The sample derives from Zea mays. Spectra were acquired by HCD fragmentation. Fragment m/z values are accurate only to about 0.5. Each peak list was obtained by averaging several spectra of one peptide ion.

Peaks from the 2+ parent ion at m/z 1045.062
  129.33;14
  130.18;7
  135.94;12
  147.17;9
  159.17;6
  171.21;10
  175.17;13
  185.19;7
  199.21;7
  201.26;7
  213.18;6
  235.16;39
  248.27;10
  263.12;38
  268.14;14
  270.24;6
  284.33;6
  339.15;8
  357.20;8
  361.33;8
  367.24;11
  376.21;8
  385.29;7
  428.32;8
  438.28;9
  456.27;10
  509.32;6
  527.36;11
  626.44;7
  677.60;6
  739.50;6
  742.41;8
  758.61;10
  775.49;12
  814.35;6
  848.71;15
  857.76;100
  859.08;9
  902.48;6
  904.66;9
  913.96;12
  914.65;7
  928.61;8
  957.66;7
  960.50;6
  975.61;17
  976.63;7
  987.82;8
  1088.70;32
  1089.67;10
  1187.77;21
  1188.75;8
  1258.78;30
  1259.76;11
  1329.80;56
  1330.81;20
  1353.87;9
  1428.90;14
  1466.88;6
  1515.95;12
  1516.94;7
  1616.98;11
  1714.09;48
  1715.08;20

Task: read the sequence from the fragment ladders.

In neutral form, the 2+ precursor at m/z 1045.062 has a mass of 2088.109 Da.

The y series is read from the C-terminus and starts from water plus a proton (19.018):
y1 147.17: +128.15 = K/Q
y2 248.27: +101.10 = T
y3 361.33: +113.06 = L/I
y? 775.49: +414.16 = a gap, left open
y? 904.66: +129.17 = E
y? 975.61: +70.95 = A
y? 1088.70: +113.09 = L/I
y? 1187.77: +99.07 = V
y? 1258.78: +71.01 = A
y? 1329.80: +71.02 = A
y? 1428.90: +99.10 = V
y? 1515.95: +87.05 = S
y? 1616.98: +101.03 = T
y? 1714.09: +97.11 = P
Subtracting the last y ion from MH+: 375.03 = a gap, left open

Start at 1.007 (a proton) and follow the b series from the N-terminus:
b2 263.12: +262.11 = a mass that would fit D + F, or D + M(+15.99), or M + M, or V + Y
b3 376.21: +113.09 = L/I
b? 902.48: +526.27 = a gap, left open

Sequence with mass gaps: <262.11>LPTSVAAVLAE<414.16>LT(K/Q). Any L could be I.

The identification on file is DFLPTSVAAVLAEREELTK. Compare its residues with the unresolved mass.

262.11: DF, 262.095 by calculation
414.16: REE, 414.186 by calculation
The whole peptide comes to 2088.110 Da, against 2088.109 measured.

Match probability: 0.99
Peak labels:
857.76,y16 2+
1329.80,y12
1714.09,y16
235.16,a2
263.12,b2
1088.70,y9
1258.78,y11
1187.77,y10
1330.81,y12 M+1
1715.08,y16 M+1
975.61,y8
848.71,y16-H2O 2+
1428.90,y13
775.49,y6
1515.95,y14
913.96,y17 2+
1259.76,y11 M+1
1616.98,y15
248.27,y2
758.61,y14 2+
456.27,b4-NH3
1089.67,y9 M+1
147.17,y1
904.66,y7
742.41,b7-H2O
987.82,y18 2+
376.21,b3
361.33,y3
1188.75,y10 M+1
976.63,y8 M+1
1516.94,y14 M+1
957.66,y8-H2O
902.48,b9